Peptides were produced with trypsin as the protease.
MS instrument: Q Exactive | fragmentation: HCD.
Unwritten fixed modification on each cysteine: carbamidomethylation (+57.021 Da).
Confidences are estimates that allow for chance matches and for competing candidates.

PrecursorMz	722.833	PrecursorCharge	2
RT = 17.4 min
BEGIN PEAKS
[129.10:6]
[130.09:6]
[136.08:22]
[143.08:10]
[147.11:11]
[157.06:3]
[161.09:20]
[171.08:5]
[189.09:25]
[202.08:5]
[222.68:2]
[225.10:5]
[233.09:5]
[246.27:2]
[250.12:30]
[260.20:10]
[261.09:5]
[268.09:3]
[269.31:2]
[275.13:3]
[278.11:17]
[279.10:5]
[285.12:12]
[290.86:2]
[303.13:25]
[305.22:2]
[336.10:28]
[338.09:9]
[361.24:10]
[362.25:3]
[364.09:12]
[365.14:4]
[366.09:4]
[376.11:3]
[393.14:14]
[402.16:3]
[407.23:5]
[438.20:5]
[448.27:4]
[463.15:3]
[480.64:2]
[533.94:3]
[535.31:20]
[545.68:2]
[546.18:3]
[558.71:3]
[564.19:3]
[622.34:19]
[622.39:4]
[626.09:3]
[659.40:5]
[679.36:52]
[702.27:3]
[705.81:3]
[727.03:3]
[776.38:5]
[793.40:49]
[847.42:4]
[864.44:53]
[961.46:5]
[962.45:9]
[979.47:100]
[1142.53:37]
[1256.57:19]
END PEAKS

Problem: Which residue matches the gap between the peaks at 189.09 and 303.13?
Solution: The spacing comes out at 114.04. That corresponds to asparagine (N), residue mass 114.04.

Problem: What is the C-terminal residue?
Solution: Lysine (K).

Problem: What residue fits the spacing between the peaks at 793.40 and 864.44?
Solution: Observed difference: 71.04. Matching residue: alanine (A). Residue mass: 71.04.

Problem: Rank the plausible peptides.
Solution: TSNYDANGSSSTIK
Match probability: 99%

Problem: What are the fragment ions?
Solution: y1+ (147.11) | y2+ (260.20) | y3+ (361.24) | y4+ (448.27) | y5+ (535.31) | y6+ (622.34) | y7+ (679.36) | y8+ (793.40) | y9+ (864.44) | y10+ (979.47) | y11+ (1142.53) | y12+ (1256.57) | b2+ (189.09) | b3+ (303.13) | y1-H2O+ (129.10) | y1-NH3+ (130.09) | y8-NH3+ (776.38) | y9-NH3+ (847.42) | y10-H2O+ (961.46) | b2-H2O+ (171.08) | b3-H2O+ (285.12) | b5-NH3+ (564.19) | a2+ (161.09) | a3+ (275.13) | int(SN) (202.08) | int(NY-CO) (250.12) | int(NY) (278.11) | int(YD) (279.10) | int(SNY) (365.14) | int(NYD) (393.14) | imm(Y) (136.08)

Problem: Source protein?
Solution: Protein MAM3 (MAM3, Q12296), residues 692 to 705.

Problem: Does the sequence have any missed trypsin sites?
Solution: No.

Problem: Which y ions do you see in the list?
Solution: y1, y2, y3, y4, y5, y6, y7, y8, y9, y10, y11 and y12.